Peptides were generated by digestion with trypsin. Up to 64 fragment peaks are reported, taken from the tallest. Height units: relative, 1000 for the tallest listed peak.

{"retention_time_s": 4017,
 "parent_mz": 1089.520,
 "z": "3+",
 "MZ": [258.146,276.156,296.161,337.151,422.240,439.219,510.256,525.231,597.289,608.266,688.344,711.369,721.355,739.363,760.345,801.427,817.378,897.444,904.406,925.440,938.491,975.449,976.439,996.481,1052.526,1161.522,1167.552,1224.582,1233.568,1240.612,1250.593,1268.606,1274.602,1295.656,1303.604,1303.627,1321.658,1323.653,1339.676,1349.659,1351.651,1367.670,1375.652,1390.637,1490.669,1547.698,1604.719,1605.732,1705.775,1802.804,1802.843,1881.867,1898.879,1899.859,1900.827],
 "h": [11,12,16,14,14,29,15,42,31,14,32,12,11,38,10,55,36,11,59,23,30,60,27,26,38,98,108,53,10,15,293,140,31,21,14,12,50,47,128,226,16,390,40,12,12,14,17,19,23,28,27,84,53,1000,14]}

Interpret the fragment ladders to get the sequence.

Precursor neutral mass is 3265.538 Da (m/z 1089.520, charge state 3+).

y ladder (C-terminus first), start = water + proton (19.018):
y2 276.156: +257.138 = a gap (could be E + K, or R + T, in either order)
y3 439.219: +163.063 = Y
y4 510.256: +71.037 = A
y5 597.289: +87.033 = S
y6 760.345: +163.056 = Y
y7 817.378: +57.033 = G
y8 904.406: +87.028 = S
y9 975.449: +71.043 = A
y10 1161.522: +186.073 = W
y11 1274.602: +113.080 = L/I
y12 1375.652: +101.050 = T
y13 1490.669: +115.017 = D
y14 1547.698: +57.029 = G
y15 1604.719: +57.021 = G
y16 1705.775: +101.056 = T
Step from the last y ion to MH+: 1560.77 = residues left unassigned

b series, read from the N-terminus, starting from a proton (1.007):
b ion 337.151: +336.144 = residues left unassigned
b ion 688.344: +351.193 = residues left unassigned
b ion 801.427: +113.083 = L/I
b ion 938.491: +137.064 = H
b ion 1052.526: +114.035 = N
b ion 1167.552: +115.026 = D
b ion 1268.606: +101.054 = T
b ion 1367.670: +99.064 = V

b 1367.670 plus y 1705.775 differs from the neutral mass plus two protons by 194.11 = perhaps P + P

Result: [336.144][351.193]LHNDTV[194.11]TGGDTLWASGYSAY[257.138], incomplete where a mass is shown. Each L may be isoleucine.

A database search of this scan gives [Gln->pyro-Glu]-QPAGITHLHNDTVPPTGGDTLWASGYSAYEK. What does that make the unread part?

Gap 336.144 -> [Gln->pyro-Glu]-QPAG (336.143)
Gap 351.193 -> ITH (351.191)
Gap 194.11 -> PP (194.106)
Gap 257.138 -> EK (257.138)
Peptide mass: 3265.532 Da (calculated).

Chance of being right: 0.99
Fragment annotation:
* 276.156 = y_2+
* 439.219 = y_3+
* 510.256 = y_4+
* 597.289 = y_5+
* 760.345 = y_6+
* 817.378 = y_7+
* 904.406 = y_8+
* 975.449 = y_9+
* 1161.522 = y_10+
* 1274.602 = y_11+
* 1375.652 = y_12+
* 1490.669 = y_13+
* 1547.698 = y_14+
* 1604.719 = y_15+
* 1705.775 = y_16+
* 1802.804 = y_17+
* 1899.859 = y_18+
* 1233.568 = y_23++
* 996.481 = y_28+++
* 337.151 = b_4+
* 688.344 = b_7+
* 801.427 = b_8+
* 938.491 = b_9+
* 1052.526 = b_10+
* 1167.552 = b_11+
* 1268.606 = b_12+
* 1367.670 = b_13+
* 258.146 = y_2-H2O+
* 1881.867 = y_18-H2O+
* 1250.593 = b_12-H2O+
* 1349.659 = b_13-H2O+
* 1240.612 = a_12+
* 1339.676 = a_13+
* 296.161 = PPT internal
* 525.231 = PPTGGD internal
* 1605.732 = y_15+ isotope